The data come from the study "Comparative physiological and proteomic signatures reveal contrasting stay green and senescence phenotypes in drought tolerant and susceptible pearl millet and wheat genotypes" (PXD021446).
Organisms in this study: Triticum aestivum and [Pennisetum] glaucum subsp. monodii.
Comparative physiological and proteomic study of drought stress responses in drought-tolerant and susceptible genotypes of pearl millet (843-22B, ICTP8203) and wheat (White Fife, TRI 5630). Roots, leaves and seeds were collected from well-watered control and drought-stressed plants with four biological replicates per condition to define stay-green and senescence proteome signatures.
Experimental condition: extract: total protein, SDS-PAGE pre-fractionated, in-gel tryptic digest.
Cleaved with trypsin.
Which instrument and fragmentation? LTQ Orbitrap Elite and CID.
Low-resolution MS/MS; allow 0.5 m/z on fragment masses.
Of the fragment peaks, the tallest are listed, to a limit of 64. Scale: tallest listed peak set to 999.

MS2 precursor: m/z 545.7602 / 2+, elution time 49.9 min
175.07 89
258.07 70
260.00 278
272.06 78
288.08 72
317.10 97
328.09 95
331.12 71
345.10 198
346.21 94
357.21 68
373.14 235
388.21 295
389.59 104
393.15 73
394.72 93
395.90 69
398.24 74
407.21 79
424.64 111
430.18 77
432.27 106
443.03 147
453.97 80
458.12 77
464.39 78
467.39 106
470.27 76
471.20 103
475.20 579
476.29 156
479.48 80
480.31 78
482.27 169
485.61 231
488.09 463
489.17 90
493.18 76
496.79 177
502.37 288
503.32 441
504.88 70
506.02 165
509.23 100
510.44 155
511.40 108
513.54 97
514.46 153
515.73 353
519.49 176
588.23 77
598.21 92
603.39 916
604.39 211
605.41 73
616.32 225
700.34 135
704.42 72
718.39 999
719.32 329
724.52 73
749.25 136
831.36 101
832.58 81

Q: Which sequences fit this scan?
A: SGDLDGASAAAR
Certainty: 0.99

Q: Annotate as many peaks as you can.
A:
ion	m/z
y1	175.07
y3	317.10
y4	388.21
y5	475.20
y7	603.39
y8	718.39
y9	831.36
y11 2+	502.37
b3	260.00
b4	373.14
b5	488.09
b7	616.32
y5-NH3	458.12
y8-H2O	700.34
b5-H2O	470.27
b7-H2O	598.21
a4	345.10
a7	588.23
y5 isotope	476.29
b5 isotope	489.17
y7 isotope	604.39
y8 isotope	719.32

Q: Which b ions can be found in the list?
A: b3, b4, b5 and b7.

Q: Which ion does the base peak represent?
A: The annotation at m/z 718.39 is y8, which stands for the last 8 residues (DGASAAAR), charge 1+.

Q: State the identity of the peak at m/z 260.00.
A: m/z 260.00 is identified as b3, representing the first 3 residues (SGD), charge 1+.

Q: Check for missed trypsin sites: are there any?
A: Missed cleavages: none.